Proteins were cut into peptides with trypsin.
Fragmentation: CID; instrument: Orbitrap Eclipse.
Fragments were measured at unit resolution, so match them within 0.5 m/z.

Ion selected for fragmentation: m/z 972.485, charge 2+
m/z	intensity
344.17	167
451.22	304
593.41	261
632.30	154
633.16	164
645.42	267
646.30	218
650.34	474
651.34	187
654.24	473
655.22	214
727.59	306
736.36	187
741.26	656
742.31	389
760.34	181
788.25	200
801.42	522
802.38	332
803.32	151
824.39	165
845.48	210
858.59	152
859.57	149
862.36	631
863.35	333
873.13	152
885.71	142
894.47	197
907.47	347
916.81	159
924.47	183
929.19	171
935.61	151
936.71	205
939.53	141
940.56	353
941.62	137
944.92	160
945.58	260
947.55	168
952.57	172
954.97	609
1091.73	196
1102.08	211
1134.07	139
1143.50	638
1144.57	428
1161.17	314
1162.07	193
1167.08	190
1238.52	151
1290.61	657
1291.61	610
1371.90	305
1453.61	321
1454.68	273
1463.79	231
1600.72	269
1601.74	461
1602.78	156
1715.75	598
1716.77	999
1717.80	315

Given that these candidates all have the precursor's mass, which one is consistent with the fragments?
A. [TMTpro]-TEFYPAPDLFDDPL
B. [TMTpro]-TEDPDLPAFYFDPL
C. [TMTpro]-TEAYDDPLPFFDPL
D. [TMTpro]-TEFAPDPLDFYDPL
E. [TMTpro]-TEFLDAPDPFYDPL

It is B, [TMTpro]-TEDPDLPAFYFDPL. Compare the matched b and y ions: 4 for A, 10 for B, 5 for C, 5 for D and 5 for E.

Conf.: near certain
Annotation: y3 344.17, b3-H2O 632.30, b3 650.34, b3 iso1 651.34, y5 654.24, y5 iso1 655.22, y6 801.42, y6 iso1 802.38, b5 862.36, b5 iso1 863.35, a6 947.55, b8 1143.50, b8 iso1 1144.57, b9 1290.61, b9 iso1 1291.61, b10 1453.61, b10 iso1 1454.68, b11 1600.72, b12 1715.75